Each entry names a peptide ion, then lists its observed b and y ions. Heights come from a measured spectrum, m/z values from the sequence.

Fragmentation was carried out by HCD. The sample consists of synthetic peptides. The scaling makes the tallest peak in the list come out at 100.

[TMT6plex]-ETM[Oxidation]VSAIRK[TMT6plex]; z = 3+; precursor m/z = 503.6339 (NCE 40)
266.692 6 y2++
323.234 8 y3++
358.753 28 y4++
359.213 42 b1
376.276 100 y1
402.269 14 y5++
451.803 28 y6++
460.260 56 b2
532.377 3 y2
575.844 3 y8++
607.296 28 b3
706.364 6 b4
716.498 3 y4
793.396 8 b5
803.530 17 y5
864.433 6 b6
902.598 6 y6

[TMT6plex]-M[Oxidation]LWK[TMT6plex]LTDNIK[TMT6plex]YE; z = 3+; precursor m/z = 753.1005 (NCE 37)
311.124 3 y2
377.206 24 b1
490.290 9 b2
517.317 12 b4++
573.859 6 b5++
624.383 9 b6++
668.382 62 y3
676.369 3 b3
681.896 29 b7++
738.918 18 b8++
781.466 24 y4
791.466 29 y9++
795.460 6 b9++
884.506 41 y10++
895.509 100 y5
941.048 41 y11++
1010.536 53 y6
1111.583 38 y7
1224.667 26 y8
1881.089 9 y11

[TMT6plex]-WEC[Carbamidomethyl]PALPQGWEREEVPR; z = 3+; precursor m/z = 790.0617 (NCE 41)
175.119 68 y1
272.172 47 y2
371.240 43 y3
393.217 13 y6++
416.250 47 b1
500.283 25 y4
545.292 79 b2
579.289 7 y9++
691.844 21 y11++
705.323 100 b3
785.426 13 y6
802.376 16 b4
832.431 13 y14++
873.413 71 b5
912.446 19 y15++
986.497 29 b6
999.472 13 b14++
1097.533 18 b16++

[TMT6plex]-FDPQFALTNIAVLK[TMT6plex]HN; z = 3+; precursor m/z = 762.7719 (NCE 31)
270.120 61 y2
314.192 9 y3++
370.734 22 y4++
377.239 9 b1
420.269 30 y5++
455.787 39 y6++
492.266 83 b2
512.329 13 y7++
569.351 17 y8++
619.875 22 y9++
627.378 61 y3
676.417 4 y10++
717.377 78 b4
740.462 70 y4
839.530 61 y5
864.445 35 b5
898.025 22 y14++
910.567 100 y6
935.482 74 b6
1009.098 48 b14++
1023.651 17 y7
1048.567 35 b7
1137.694 17 y8
1149.614 9 b8
1238.742 13 y9
1263.657 17 b9

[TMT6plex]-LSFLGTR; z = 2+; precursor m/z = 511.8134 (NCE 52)
175.119 100 y1
276.167 19 y2
333.188 12 y3
343.254 50 b1
430.286 88 b2
446.272 7 y4
577.355 34 b3
593.341 4 y5
680.373 7 y6
690.439 5 b4
747.460 3 b5

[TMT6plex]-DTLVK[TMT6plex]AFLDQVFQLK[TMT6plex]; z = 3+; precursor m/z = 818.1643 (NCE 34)
345.197 8 b1
376.276 23 y1
446.245 3 b2
489.360 17 y2
508.331 13 b5++
543.850 13 b6++
559.329 5 b3
617.384 34 b7++
658.397 6 b4
673.926 22 b8++
731.440 100 b9++
764.487 40 y4
795.469 53 b10++
845.003 52 b11++
863.555 10 y5
898.048 6 y11++
918.537 18 b12++
947.582 3 y12++
982.567 11 b13++
991.614 23 y6
1039.109 6 b14++
1054.648 7 y14++
1106.641 9 y7
1219.725 3 y8

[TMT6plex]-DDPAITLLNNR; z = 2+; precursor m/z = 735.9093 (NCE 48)
175.119 35 y1
289.162 8 y2
345.197 52 b1
403.205 10 y3
460.224 100 b2
516.289 6 y4
557.277 19 b3
628.314 55 b4
730.421 5 y6
741.398 18 b5
842.446 12 b6
1011.595 30 y9

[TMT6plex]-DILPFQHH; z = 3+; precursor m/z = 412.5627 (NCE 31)
156.077 18 y1
293.136 9 y2
333.161 15 y5++
345.197 43 b1
421.194 4 y3
458.281 100 b2
568.263 13 y4
571.365 36 b3
665.315 25 y5

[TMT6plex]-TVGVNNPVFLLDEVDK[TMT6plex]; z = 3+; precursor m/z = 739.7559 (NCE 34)
331.218 2 b1
376.276 52 y1
430.286 3 b2
474.266 1 y6++
487.308 8 b3
491.303 67 y2
586.376 15 b4
590.371 36 y3
700.419 24 b5
702.403 4 y10++
719.414 27 y4
814.462 100 b6
816.446 7 y12++
834.441 65 y5
911.515 4 b7
947.525 32 y6
1010.583 25 b8
1060.609 12 y7
1157.652 12 b9
1207.677 18 y8
1270.736 4 b10

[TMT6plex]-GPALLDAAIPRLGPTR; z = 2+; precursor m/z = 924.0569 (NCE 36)
175.119 28 y1
287.192 20 b1
384.244 4 b2
430.241 5 y4
455.282 12 b3
526.321 21 y10++
543.325 7 y5
568.366 22 b4
640.378 9 y12++
652.898 5 b11++
681.450 12 b5
732.438 10 y14++
780.965 11 y15++
796.479 100 y7
837.001 8 b15++
867.514 17 b7
938.551 21 b8
1051.637 69 y10
1166.664 5 y11
1279.748 5 y12
1463.869 4 y14

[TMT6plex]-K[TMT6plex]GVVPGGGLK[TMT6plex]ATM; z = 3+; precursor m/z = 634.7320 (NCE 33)
150.058 1 y1
251.106 2 y2
294.218 3 b1++
322.728 5 b2++
372.263 76 b3++
421.797 100 b4++
470.323 2 b5++
498.834 4 b6++
527.345 4 b7++
530.805 26 y9++
555.855 4 b8++
580.339 3 y10++
587.428 2 b1
612.397 3 b9++
644.450 2 b2
679.401 5 y4
743.518 9 b3
842.586 12 b4
849.507 2 y6
906.528 3 y7
963.549 5 y8
1060.602 25 y9
1159.671 2 y10

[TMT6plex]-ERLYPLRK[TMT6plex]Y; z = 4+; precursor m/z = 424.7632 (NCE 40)
182.081 14 y1
258.161 58 b2++
302.531 2 y5+++
314.703 21 b3++
348.224 5 y3++
359.213 21 b1
386.571 8 b7+++
396.234 97 b4++
404.766 9 y4++
444.761 28 b5++
446.613 9 y8+++
453.292 100 y5++
501.303 19 b6++
515.314 7 b2
534.824 20 y6++
539.339 33 y2
579.353 8 b7++
591.366 13 y7++
905.577 1 y5
1157.699 1 b7